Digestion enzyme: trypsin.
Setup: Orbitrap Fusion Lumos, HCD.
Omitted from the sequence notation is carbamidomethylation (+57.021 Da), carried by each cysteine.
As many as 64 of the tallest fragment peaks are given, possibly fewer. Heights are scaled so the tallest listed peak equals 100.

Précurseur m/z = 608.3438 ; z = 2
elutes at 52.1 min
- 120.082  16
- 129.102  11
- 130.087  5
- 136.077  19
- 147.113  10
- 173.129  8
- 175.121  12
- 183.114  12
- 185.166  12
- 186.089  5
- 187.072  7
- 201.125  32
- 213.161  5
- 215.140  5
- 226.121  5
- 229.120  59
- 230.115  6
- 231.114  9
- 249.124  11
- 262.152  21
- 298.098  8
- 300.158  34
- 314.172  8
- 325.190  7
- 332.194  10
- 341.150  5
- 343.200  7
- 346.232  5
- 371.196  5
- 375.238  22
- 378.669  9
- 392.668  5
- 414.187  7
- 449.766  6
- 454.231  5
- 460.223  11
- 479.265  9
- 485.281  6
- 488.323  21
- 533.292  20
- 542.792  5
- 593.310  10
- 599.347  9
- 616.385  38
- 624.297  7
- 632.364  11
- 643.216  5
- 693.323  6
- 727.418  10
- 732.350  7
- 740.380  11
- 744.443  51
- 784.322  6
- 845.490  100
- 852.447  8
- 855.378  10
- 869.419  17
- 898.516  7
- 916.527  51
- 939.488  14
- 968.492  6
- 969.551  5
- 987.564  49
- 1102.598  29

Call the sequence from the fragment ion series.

From precursor m/z 608.3438 and charge 2+, the neutral mass comes to 1214.673 Da.

y ladder as read from the C-terminus, with water plus a proton (19.018) as the base:
y1 175.121: +156.103 = R
y2 262.152: +87.031 = S
y3 375.238: +113.086 = L/I
y4 488.323: +113.085 = L/I
y5 616.385: +128.062 = Q
y6 744.443: +128.058 = Q
y7 845.490: +101.047 = T
y8 916.527: +71.037 = A
y9 987.564: +71.037 = A
y10 1102.598: +115.034 = D
Interval from the last y ion to the full peptide (MH+): 113.08 = L/I

From a start of one proton (1.007), the b ions read from the N-terminal end:
b2 229.120: +228.113 = tentatively D + L/I, or E + V, or M + P, order unknown
b3 300.158: +71.038 = A
b4 371.196: +71.038 = A

Peptide matched to the spectrum: LDAATQQLLSR, computed mass 1214.662 Da. These steps cannot tell L from I.

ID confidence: secure
Fragment ions: 175.121 y1, 187.072 int. DA, 201.125 a2, 229.120 b2, 230.115 int. TQ, 262.152 y2, 300.158 b3, 343.200 a4, 371.196 b4, 375.238 y3, 449.766 y8-18^2+, 454.231 b5-18, 485.281 y9-18^2+, 488.323 y4, 542.792 y10-18^2+, 616.385 y5, 727.418 y6-17, 744.443 y6, 845.490 y7, 898.516 y8-18, 916.527 y8, 969.551 y9-18, 987.564 y9, 1102.598 y10